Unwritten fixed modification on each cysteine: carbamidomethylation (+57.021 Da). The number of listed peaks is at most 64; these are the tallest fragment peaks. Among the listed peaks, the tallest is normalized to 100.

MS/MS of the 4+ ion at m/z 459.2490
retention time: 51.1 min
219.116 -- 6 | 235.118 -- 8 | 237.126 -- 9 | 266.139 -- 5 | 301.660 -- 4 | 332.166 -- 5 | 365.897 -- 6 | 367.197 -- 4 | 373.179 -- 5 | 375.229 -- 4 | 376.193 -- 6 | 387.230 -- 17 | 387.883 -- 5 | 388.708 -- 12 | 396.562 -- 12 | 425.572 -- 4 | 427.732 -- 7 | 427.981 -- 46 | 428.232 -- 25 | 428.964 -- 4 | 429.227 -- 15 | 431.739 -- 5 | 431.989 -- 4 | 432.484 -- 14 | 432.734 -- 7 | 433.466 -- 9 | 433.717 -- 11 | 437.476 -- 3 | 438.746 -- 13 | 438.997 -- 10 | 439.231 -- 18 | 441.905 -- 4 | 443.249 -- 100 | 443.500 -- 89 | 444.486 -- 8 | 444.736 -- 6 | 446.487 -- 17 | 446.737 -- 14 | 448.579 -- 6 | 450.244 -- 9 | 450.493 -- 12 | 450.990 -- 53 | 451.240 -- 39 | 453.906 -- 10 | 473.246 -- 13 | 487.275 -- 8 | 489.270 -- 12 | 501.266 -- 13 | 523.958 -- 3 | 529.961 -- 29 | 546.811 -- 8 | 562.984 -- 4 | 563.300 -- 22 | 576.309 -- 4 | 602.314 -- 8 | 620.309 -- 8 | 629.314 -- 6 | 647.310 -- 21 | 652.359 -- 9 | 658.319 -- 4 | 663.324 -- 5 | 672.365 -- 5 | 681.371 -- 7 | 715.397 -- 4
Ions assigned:
mz,ion
376.193,y3+
473.246,y4+
237.126,y4++
647.310,y6+
429.227,y8++
652.359,y12++
487.275,y13+++
529.961,y14+++
562.984,y15+++
266.139,b4++
489.270,b8++
396.562,b10+++
425.572,b11+++
681.371,b12++
672.365,b12-H2O++
219.116,a2+
443.249,precursor-CH4SO++++
443.500,precursor-CH4SO++++ 13C
Match: M[Oxidation]VQRPVIHPLSSPSNR
Probability: 99%
Calculated mass: 1832.9679 Da; Mass error: -0.6 ppm; Protein match: Cytosolic arginine sensor for mTORC1 subunit 2 (Castor2, Q8CAB8); Residues: 170-185; Taxon: Mus musculus; Order not shown by the fragments: P5-H8, P9-L10, S14-R16

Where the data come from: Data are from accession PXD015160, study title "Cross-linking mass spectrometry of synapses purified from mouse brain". In terms of species, the sample is from Mus musculus. Cross-linking mass spectrometry of mouse hippocampal synaptosomes cross-linked with DSSO to map synaptic protein complexes. Three biologically independent replicates were analysed, each fractionated by strong cation exchange. The sample: material: hippocampal synaptosomes; treatment: DSSO cross-linking. The protein sample was treated with trypsin for digestion. Instrument: LTQ Orbitrap; fragmentation: CID.